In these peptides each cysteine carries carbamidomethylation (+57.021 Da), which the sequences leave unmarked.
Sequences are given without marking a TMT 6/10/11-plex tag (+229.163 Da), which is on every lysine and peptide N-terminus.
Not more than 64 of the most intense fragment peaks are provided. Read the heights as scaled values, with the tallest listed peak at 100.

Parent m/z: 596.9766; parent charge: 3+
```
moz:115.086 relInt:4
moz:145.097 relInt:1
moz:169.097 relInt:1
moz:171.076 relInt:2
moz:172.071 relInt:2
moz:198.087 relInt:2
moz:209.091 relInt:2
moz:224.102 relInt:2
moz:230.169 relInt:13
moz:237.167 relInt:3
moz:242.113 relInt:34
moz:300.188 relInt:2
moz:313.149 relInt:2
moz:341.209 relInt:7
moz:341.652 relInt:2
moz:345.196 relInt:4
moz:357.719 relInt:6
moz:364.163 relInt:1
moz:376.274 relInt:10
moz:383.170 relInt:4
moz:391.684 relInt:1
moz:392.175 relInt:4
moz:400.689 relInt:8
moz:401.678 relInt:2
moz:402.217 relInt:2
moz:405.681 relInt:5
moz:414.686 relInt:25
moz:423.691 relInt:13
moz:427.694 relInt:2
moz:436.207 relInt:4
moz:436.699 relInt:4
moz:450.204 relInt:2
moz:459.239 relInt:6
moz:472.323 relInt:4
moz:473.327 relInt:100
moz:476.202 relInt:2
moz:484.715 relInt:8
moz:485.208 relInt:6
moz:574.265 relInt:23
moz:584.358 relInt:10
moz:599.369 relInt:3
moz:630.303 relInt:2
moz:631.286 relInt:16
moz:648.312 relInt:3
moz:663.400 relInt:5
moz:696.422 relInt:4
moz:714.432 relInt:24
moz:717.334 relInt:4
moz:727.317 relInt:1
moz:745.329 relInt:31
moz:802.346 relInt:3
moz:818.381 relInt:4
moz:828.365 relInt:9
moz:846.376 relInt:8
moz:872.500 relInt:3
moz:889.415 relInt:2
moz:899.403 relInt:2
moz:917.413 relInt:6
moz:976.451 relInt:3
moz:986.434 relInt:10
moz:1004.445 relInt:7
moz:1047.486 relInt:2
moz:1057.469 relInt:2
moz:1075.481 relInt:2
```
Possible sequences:
1. DGGDGNTASAP(+15.99)QPK (confidence 0.75)
Assignments:
473.327,y(2)
242.113,int. P(+15.99)Q
745.329,b(6)
714.432,y(4)
574.265,b(4)
631.286,b(5)
230.169,intact tag
584.358,y(3)-NH3
376.274,y(1)
986.434,b(9)-H2O
828.365,b(7)-H2O
846.376,b(7)
1004.445,b(9)
459.239,b(3)
917.413,b(8)
357.719,y(4) 2+
696.422,y(4)-H2O
345.196,b(1)
818.381,a(7)
717.334,a(6)
237.167,y(2) 2+
976.451,a(9)
872.500,y(6)
402.217,b(2)
1057.469,b(10)-H2O
899.403,b(8)-H2O
889.415,a(8)
1075.481,b(10)
1047.486,a(10)
313.149,int. AP(+15.99)Q
172.071,int. GN
727.317,b(6)-H2O

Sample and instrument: The sample was sourced from Chlamydomonas reinhardtii. Experimental condition: method: TMT 6-plex, Q Exactive Plus. Proteins were digested with trypsin. How were the ions fragmented? By HCD.